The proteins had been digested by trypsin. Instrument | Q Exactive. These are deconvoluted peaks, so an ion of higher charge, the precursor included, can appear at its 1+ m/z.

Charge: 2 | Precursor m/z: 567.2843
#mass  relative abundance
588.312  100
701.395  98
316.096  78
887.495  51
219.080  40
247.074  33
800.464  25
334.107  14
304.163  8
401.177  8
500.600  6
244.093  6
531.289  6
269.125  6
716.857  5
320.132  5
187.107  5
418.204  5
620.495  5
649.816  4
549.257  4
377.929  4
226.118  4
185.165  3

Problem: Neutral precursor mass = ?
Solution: Computed: 1132.554 Da. Method: (m/z − 1.00728) × 2.

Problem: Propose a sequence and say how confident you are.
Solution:
- VM(+15.99)ADLGLNER, 99%

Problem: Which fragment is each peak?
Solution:
219.08: int(M(+15.99)A)
244.09: int(NE)
304.16: y2
334.11: int(M(+15.99)AD)
401.18: y3-NH3
418.20: y3
531.29: y4
588.31: y5
701.40: y6

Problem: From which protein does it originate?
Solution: Nesprin-1 (SYNE1, Q8NF91), residues 4411 to 4420.

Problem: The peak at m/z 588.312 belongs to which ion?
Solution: Peak m/z 588.312 -> y5: the last 5 residues (GLNER), charge 1+.